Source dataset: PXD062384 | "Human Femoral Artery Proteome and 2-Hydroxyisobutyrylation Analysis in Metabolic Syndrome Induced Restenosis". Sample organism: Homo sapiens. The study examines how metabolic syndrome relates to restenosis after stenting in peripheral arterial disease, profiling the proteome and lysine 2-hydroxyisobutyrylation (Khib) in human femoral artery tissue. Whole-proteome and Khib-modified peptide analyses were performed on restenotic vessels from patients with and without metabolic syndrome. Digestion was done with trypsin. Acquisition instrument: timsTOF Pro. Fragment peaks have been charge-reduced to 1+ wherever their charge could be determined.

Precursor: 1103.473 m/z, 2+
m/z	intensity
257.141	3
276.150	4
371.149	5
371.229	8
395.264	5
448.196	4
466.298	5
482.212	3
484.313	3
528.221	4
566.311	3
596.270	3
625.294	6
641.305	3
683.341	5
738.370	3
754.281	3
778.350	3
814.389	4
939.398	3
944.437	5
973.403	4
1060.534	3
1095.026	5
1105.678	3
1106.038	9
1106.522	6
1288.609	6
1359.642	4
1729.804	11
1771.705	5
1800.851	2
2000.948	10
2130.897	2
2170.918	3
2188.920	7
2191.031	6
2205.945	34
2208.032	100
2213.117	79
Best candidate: TYGLC(+57.02)GIC(+57.02)DENGANDFMLR
Chance of being right: 0.60
Competing matches: other (prob. 0.40)
Measured neutral mass: 2204.931 Da
Marked peaks:
y4: 566.311
y6-17: 778.350
y15: 1771.705
prec: 2205.945